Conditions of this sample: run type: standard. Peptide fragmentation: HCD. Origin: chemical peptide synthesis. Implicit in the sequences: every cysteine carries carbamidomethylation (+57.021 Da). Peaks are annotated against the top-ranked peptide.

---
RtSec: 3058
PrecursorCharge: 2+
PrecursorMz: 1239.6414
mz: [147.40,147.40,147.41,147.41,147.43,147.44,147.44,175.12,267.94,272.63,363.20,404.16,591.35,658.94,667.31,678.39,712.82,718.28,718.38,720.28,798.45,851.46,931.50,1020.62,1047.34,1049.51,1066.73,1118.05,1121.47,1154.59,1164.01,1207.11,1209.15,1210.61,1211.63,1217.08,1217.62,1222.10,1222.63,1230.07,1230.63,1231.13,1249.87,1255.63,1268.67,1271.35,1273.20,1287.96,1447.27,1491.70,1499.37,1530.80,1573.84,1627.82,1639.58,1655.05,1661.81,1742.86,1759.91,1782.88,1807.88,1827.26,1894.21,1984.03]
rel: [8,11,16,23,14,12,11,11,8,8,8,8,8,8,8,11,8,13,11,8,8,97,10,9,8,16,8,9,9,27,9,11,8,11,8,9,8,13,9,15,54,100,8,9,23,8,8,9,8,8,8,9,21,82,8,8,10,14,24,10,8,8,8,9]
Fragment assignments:
  175.12 y1
  363.20 y3
  591.35 b6-NH3
  718.38 y7
  851.46 b8
  931.50 y9
  1049.51 y19²⁺
  1154.59 y21²⁺
  1210.61 b11
  1230.63 prec-H2O²⁺
  1231.13 prec-NH3²⁺
  1268.67 y12
  1627.82 y15
  1661.81 b15
  1742.86 y16
Match: LGPLNLQDPFDLSHNVAANVTSR
Est. probability: 99%
PTMs: none | Formula: C108H172N32O35 | Theoretical neutral mass: 2477.2663 Da | Precursor error: +0.8 ppm | Residues whose order the peaks leave open: L1-G2, P3-L4, N5-Q7, P9-D11, L12-H14, A17-V20, T21-S22